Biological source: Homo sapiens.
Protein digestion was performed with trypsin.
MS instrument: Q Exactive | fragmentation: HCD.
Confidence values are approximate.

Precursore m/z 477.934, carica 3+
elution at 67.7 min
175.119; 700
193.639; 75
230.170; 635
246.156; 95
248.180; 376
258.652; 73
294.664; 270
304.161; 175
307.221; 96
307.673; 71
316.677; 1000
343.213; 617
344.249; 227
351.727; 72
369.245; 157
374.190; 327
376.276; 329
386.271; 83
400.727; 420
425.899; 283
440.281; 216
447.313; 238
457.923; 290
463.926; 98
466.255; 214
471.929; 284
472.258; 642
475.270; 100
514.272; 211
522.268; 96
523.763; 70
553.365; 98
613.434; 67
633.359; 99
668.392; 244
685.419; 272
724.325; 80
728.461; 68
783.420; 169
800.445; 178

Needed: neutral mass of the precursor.
Neutral mass: 1430.780 Da; formula: (m/z − 1.00728) × 3.

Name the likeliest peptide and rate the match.
(+229.16)-RALDDTARER
Confidence: confident, 98%

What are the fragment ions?
  316.68 y5 2+
  175.12 y1
  472.26 p-NH3 3+
  230.17 tag ion
  343.21 b4 2+
  400.73 b5 2+
  374.19 y6 2+
  471.93 p-H2O 3+
  685.42 b4
  668.39 b4-NH3
  440.28 b2-NH3
  514.27 y4-NH3
  800.45 b5
  304.16 y2
  783.42 b5-NH3
  553.37 b3-NH3
  386.27 b1
  193.64 b1 2+
  307.67 y5-H2O 2+
  523.76 y9 2+

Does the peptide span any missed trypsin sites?
2 in total, after R1 and R8.